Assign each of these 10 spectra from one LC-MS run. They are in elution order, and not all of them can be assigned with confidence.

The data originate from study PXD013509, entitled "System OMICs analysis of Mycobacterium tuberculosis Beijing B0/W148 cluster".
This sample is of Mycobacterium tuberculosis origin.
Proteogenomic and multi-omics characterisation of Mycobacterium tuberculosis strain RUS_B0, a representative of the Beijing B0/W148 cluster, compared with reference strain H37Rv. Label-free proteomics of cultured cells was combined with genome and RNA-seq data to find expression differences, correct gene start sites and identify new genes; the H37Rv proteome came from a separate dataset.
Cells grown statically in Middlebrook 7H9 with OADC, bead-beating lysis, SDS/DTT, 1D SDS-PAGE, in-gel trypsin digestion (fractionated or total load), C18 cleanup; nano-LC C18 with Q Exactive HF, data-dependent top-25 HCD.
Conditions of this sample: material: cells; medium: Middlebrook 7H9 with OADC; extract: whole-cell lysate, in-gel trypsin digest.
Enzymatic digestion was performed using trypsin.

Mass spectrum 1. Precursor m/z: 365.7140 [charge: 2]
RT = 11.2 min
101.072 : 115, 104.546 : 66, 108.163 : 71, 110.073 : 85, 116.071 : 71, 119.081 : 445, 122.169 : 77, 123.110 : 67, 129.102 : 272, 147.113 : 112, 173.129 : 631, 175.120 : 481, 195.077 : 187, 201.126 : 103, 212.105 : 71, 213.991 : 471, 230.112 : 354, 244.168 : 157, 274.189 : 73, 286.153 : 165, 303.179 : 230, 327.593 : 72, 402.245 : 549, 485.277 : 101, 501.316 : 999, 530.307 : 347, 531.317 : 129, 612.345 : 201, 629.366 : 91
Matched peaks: no ion series assigned
Sequence: no confident match

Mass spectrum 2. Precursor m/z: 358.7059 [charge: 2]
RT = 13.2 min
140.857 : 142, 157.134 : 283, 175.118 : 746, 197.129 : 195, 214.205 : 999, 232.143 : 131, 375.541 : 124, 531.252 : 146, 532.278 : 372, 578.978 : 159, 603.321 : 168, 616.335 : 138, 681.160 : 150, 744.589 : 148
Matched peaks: 175.118 = y1 +R, 532.278 = y5, 603.321 = y6 +A, 157.134 = a2
Sequence: LASGNVR [fairly high, 85%]

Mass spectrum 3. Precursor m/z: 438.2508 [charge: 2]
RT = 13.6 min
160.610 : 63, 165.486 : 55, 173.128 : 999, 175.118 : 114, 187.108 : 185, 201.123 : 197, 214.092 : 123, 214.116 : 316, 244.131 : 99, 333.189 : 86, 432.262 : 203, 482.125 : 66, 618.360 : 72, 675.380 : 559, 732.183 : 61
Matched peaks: 175.118 = y1 +R, 333.189 = y3 +AS, 675.380 = y6 +TLQ, 201.123 = b2 +IS, 173.128 = a2
Sequence: ISTLQASR [very low, 30%]

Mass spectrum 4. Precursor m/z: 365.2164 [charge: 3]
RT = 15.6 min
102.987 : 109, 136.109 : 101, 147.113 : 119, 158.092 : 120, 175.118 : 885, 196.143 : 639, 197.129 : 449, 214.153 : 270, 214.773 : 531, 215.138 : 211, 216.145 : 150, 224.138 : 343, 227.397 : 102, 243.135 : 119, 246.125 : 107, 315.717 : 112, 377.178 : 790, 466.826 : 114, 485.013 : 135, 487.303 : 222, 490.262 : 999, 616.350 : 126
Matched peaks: no ion series assigned
Sequence: unidentified

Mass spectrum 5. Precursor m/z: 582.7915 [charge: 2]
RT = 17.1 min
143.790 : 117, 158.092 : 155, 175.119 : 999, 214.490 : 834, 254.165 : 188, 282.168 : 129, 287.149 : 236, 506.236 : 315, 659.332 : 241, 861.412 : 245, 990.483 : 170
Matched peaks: 175.119 = y1 +R, 861.412 = y8, 506.236 = b4, 990.483 = b9, 158.092 = y1-NH3, 287.149 = b2-NH3
Sequence: FRSDQGLADR [fairly high, 85%]

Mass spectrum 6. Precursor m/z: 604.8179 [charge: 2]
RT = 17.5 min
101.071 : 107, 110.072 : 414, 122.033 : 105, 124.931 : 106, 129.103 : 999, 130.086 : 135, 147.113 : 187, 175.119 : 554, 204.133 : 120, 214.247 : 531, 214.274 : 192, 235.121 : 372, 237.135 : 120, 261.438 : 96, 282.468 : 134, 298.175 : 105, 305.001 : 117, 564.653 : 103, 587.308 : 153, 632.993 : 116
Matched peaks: no ion series assigned
Sequence: none found

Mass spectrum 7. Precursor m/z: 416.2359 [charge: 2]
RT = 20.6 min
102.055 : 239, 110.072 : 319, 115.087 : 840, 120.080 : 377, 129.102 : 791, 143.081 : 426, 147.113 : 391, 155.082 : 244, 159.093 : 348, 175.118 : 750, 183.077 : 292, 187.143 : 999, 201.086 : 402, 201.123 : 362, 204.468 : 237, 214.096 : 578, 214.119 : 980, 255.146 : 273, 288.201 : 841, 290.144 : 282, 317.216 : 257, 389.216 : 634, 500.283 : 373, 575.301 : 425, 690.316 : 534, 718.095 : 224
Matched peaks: no ion series assigned
Sequence: not identified

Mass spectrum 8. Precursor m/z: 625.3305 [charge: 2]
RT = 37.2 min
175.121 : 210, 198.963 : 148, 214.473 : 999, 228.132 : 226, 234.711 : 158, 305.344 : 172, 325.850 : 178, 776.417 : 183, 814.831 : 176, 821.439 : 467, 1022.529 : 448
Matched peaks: 175.121 = y1 +R, 821.439 = y7, 1022.529 = y9 +SN, 228.132 = b2 +VQ
Sequence: VQSNPSTFLTR [medium, 80%]

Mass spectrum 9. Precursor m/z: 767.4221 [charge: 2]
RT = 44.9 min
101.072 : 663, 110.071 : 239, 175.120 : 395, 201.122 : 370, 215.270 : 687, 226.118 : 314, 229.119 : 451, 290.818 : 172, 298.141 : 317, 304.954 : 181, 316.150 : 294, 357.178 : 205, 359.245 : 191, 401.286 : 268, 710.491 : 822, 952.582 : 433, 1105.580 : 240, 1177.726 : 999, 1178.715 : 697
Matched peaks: no ion series assigned
Sequence: unknown

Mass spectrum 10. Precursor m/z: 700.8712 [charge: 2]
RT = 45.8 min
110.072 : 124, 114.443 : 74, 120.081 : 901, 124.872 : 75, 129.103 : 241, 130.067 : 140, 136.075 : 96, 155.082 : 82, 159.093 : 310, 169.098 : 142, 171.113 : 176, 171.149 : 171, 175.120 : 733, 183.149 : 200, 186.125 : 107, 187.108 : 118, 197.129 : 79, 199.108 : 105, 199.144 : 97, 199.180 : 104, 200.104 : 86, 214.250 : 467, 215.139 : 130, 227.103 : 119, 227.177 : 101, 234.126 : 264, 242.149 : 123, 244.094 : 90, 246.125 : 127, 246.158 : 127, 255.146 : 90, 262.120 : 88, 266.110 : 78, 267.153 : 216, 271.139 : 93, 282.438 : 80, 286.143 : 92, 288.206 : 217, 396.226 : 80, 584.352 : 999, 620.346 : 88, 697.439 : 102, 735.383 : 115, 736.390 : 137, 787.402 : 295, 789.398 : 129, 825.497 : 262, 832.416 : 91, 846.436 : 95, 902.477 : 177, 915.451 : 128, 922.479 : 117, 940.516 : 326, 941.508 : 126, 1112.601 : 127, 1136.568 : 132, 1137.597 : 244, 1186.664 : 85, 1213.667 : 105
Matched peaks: no ion series assigned
Sequence: not identified